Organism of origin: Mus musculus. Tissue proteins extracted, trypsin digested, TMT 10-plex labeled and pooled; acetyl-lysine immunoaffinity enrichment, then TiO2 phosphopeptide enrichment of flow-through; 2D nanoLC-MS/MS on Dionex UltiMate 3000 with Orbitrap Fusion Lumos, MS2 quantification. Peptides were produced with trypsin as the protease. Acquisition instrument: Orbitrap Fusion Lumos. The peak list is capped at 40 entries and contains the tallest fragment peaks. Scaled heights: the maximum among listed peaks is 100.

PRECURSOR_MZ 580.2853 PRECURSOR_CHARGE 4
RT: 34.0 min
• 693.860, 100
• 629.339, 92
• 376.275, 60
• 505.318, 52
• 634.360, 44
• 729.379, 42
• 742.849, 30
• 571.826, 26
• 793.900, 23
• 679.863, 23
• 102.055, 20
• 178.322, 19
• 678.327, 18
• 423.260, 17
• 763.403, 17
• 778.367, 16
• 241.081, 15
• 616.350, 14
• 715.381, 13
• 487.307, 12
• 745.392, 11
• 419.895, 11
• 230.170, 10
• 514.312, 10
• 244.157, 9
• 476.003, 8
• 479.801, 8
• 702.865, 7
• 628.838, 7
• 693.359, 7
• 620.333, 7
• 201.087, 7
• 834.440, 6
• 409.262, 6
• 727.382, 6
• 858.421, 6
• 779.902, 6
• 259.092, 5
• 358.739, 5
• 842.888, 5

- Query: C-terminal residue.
  Lysine, i.e. K.

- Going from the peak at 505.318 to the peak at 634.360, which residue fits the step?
  The gap equals 129.042 and corresponds to glutamate (E), which has a residue mass of 129.043.

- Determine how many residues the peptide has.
  Residues: 13.

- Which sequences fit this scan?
  #1 [TMT6plex]-EK[TMT6plex]EIS[Phospho]DDEAEEEK[TMT6plex]: 0.98

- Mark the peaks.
  102.06 -> Imm-E, 201.09 -> internal EA, 230.17 -> intact tag, 241.08 -> internal EE-H2O, 244.16 -> y2-H2O(2+), 259.09 -> internal EE, 358.74 -> b2(2+), 376.28 -> y1, 423.26 -> b3(2+), 479.80 -> b4(2+), 487.31 -> y2-H2O, 505.32 -> y2, 514.31 -> b5-H3PO4(2+), 571.83 -> b6-H3PO4(2+), 616.35 -> y3-H2O, 629.34 -> b7-H3PO4(2+), 634.36 -> y3, 678.33 -> b7(2+), 693.86 -> b8-H3PO4(2+), 729.38 -> b9-H3PO4(2+), 742.85 -> b8(2+), 745.39 -> y4-H2O, 763.40 -> y4, 778.37 -> b9(2+), 793.90 -> b10-H3PO4(2+), 834.44 -> y5, 842.89 -> b10(2+), 858.42 -> b11-H3PO4(2+)